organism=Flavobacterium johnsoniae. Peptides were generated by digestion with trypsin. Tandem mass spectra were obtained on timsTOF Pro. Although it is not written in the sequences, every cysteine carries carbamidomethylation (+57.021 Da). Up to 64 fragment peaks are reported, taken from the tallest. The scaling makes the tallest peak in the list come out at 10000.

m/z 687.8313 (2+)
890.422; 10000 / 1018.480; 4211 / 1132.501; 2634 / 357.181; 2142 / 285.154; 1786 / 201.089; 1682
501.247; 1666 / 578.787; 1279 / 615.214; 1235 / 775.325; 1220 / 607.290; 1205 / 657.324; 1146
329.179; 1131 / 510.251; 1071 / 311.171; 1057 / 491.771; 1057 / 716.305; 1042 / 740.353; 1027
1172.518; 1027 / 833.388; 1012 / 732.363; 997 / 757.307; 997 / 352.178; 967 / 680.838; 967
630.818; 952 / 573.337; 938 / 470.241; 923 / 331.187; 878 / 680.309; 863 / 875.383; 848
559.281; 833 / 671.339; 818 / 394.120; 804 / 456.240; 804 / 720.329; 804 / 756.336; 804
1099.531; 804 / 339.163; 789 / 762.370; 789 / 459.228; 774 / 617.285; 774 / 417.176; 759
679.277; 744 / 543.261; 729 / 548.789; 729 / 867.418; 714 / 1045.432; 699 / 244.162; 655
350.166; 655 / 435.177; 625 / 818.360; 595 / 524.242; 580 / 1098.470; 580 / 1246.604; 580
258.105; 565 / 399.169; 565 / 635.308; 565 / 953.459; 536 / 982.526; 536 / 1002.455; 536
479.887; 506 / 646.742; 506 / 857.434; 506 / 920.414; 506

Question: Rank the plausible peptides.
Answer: EAGVQGFTEPDPK, 99%

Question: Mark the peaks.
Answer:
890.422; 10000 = y8 / 1018.480; 4211 = y9 / 1132.501; 2634 = n/a / 357.181; 2142 = b4 / 285.154; 1786 = internal-GVQ / 201.089; 1682 = b2
501.247; 1666 = n/a / 578.787; 1279 = y11-18^2 / 615.214; 1235 = n/a / 775.325; 1220 = n/a / 607.290; 1205 = n/a / 657.324; 1146 = n/a
329.179; 1131 = a4 / 510.251; 1071 = n/a / 311.171; 1057 = n/a / 491.771; 1057 = n/a / 716.305; 1042 = n/a / 740.353; 1027 = n/a
1172.518; 1027 = n/a / 833.388; 1012 = y7 / 732.363; 997 = n/a / 757.307; 997 = n/a / 352.178; 967 = n/a / 680.838; 967 = n/a
630.818; 952 = n/a / 573.337; 938 = n/a / 470.241; 923 = n/a / 331.187; 878 = n/a / 680.309; 863 = n/a / 875.383; 848 = n/a
559.281; 833 = y10^2 / 671.339; 818 = n/a / 394.120; 804 = n/a / 456.240; 804 = y4 / 720.329; 804 = n/a / 756.336; 804 = n/a
1099.531; 804 = y10-18 / 339.163; 789 = b4-18 / 762.370; 789 = n/a / 459.228; 774 = n/a / 617.285; 774 = n/a / 417.176; 759 = n/a
679.277; 744 = n/a / 543.261; 729 = n/a / 548.789; 729 = n/a / 867.418; 714 = n/a / 1045.432; 699 = n/a / 244.162; 655 = y2
350.166; 655 = n/a / 435.177; 625 = n/a / 818.360; 595 = n/a / 524.242; 580 = b6-18 / 1098.470; 580 = n/a / 1246.604; 580 = n/a
258.105; 565 = b3 / 399.169; 565 = n/a / 635.308; 565 = n/a / 953.459; 536 = n/a / 982.526; 536 = n/a / 1002.455; 536 = n/a
479.887; 506 = n/a / 646.742; 506 = n/a / 857.434; 506 = n/a / 920.414; 506 = n/a

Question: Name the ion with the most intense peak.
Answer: m/z: 890.422 | Ion: y8 | Description: the last 8 residues (GFTEPDPK), charge 1+

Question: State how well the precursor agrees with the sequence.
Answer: The error is +1.3 ppm relative to the theoretical m/z of 687.8304.

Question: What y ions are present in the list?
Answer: y2, y4, y7, y8, y9 and y10.